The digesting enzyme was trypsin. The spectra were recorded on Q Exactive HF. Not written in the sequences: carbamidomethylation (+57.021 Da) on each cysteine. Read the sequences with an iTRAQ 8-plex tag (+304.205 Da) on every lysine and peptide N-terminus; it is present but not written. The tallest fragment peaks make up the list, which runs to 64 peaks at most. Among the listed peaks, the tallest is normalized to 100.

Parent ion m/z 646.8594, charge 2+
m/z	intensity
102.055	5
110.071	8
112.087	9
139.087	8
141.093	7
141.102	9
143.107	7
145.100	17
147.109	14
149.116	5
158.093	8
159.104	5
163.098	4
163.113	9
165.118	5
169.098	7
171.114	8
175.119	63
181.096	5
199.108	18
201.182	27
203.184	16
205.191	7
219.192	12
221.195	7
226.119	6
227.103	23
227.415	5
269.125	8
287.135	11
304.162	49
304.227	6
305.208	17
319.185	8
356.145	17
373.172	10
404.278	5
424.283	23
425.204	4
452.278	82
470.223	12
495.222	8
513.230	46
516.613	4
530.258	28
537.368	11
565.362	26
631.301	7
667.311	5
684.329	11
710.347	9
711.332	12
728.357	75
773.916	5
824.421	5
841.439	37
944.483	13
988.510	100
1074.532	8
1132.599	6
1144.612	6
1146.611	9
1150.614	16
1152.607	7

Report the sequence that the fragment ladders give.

The neutral mass of the precursor (m/z 646.8594, 2+) is 1291.704 Da.

y ladder, read from the C-terminal end, beginning with water plus a proton (19.018):
y1 175.119: +156.101 = R
y2 304.162: +129.043 = E
y4 530.258: +226.096 = possibly E + P
y5 631.301: +101.043 = T
y6 728.357: +97.056 = P
y7 841.439: +113.082 = L/I
From the final y ion to the full peptide (MH+): 451.27 = F with the terminal +304.21

Start at 1.007 (a proton) and follow the b series from the N-terminus:
b1 452.278: +451.271 = F with the terminal +304.21
b2 565.362: +113.084 = L/I

What the steps support is FLPT<226.096>ER; they leave the rest open. Leu and Ile weigh the same, so both are written L.

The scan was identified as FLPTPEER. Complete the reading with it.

- PE: calculated 226.095, observed 226.096
Its calculated mass is 1291.708 Da, and the precursor gives 1291.704.

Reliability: 99%
Assigned peaks: 175.119 = y1 | 304.162 = y2 | 530.258 = y4 | 631.301 = y5 | 728.357 = y6 | 841.439 = y7 | 452.278 = b1 | 565.362 = b2 | 158.093 = y1-NH3 | 287.135 = y2-NH3 | 513.230 = y4-NH3 | 710.347 = y6-H2O | 711.332 = y6-NH3 | 824.421 = y7-NH3 | 424.283 = a1 | 537.368 = a2 | 171.114 = int PT-CO | 181.096 = int PT-H2O | 199.108 = int PT | 227.103 = int PE | 356.145 = int PEE | 425.204 = int PTPE | 102.055 = imm E | 112.087 = imm R-NH3